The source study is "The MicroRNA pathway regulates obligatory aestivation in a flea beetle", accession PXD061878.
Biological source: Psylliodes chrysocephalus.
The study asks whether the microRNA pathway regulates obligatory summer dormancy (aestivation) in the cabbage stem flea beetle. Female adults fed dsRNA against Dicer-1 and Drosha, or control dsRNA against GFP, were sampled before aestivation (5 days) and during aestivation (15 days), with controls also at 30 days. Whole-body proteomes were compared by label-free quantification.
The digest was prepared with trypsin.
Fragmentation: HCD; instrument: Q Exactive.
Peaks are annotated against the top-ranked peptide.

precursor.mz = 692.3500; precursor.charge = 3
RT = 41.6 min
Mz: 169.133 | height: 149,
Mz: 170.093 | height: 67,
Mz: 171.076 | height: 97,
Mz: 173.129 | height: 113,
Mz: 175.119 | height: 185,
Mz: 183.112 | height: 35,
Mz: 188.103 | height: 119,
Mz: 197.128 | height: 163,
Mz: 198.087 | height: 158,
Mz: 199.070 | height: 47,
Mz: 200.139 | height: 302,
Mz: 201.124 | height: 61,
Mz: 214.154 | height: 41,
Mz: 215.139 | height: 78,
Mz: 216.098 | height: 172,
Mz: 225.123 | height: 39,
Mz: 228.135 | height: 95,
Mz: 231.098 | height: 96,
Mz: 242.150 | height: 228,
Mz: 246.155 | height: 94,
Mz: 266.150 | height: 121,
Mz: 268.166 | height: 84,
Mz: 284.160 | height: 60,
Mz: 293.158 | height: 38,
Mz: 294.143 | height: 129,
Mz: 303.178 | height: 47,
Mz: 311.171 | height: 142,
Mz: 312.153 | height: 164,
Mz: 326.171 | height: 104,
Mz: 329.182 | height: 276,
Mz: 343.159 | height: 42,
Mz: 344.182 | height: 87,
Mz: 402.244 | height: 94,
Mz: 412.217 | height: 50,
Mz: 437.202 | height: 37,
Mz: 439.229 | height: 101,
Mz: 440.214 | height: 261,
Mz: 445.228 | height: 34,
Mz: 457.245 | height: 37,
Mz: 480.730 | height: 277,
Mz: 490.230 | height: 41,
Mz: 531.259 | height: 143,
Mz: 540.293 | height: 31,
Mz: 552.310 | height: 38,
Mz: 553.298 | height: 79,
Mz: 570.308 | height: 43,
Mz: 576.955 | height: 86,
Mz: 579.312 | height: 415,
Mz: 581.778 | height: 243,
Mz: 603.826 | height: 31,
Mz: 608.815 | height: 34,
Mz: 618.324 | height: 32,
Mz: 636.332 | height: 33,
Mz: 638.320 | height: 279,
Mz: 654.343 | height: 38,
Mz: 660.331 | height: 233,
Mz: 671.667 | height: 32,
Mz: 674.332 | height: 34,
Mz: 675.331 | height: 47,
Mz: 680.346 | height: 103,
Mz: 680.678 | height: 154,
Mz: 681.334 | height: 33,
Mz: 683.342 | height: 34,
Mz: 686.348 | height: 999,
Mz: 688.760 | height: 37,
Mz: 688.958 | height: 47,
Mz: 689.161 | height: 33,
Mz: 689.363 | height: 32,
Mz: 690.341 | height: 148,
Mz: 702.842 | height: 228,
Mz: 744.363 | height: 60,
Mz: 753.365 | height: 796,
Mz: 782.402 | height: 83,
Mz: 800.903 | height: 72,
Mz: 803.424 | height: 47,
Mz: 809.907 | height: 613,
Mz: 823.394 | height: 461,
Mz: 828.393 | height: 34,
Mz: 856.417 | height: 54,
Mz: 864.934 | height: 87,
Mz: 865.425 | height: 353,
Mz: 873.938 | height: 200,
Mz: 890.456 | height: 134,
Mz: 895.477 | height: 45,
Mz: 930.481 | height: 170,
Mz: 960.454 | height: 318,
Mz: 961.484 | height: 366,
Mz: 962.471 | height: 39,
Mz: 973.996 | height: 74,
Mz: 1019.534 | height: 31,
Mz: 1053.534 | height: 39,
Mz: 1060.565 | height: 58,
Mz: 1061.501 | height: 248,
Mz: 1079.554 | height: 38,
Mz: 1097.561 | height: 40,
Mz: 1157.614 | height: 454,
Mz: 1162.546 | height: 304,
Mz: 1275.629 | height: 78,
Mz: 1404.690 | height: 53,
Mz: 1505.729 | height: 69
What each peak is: internal-SL-CO (173.13) | y1 (175.12) | internal-SL-H2O (183.11) | a2 (188.10) | internal-LT-H2O (197.13) | b2-H2O (198.09) | b2-NH3 (199.07) | internal-SL (201.12) | internal-LQ-CO (214.15) | internal-LT (215.14) | b2 (216.10) | internal-TE (231.10) | internal-LQ (242.15) | y4^2+ (266.15) | y2 (303.18) | b3-H2O (311.17) | b3-NH3 (312.15) | internal-LTE-H2O (326.17) | b3 (329.18) | internal-LTE (344.18) | y3 (402.24) | b4-H2O (439.23) | b4-NH3 (440.21) | internal-TEIT (445.23) | b4 (457.25) | y7^2+ (480.73) | y8^2+ (531.26) | b5-H2O (552.31) | b5-NH3 (553.30) | y9^2+ (581.78) | b11-NH3^2+ (618.32) | y10^2+ (638.32) | b6-NH3 (654.34) | y5 (660.33) | precursor-H2O^3+ (686.35) | y11^2+ (702.84) | y12-H2O^2+ (744.36) | y12^2+ (753.37) | b7-H2O (782.40) | y13-H2O^2+ (800.90) | y13^2+ (809.91) | y6 (823.39) | b14-H2O^2+ (828.39) | y14-H2O^2+ (864.93) | y14-NH3^2+ (865.43) | y14^2+ (873.94) | y15^2+ (930.48) | y7 (960.45) | y16^2+ (974.00) | y8 (1061.50) | y9 (1162.55) | y10 (1275.63) | y12 (1505.73)
Match: QSLQLTEITTHYEEVQR
Confidence in the match: high, 99%
Competing matches: -
Chemical formula: C89H143N25O32; Calculated monoisotopic mass: 2074.0331 Da; Matched intensity: 70%; Backbone bonds with an ion: 16 of 16; Protein match: Paramyosin (PSYICH_LOCUS13448, A0A9P0GES1); Protein positions: 575-591; Taxon: Psylliodes chrysocephalus
Likely co-fragmented peptide: NIPVASITVEDAR, charge 2, m/z 692.88; its peaks: b2 (228.14) | y2 (246.16) | y4 (490.23) | y6 (690.34) | y7 (803.42) | y8 (890.46) | y10 (1060.57) | y11 (1157.61)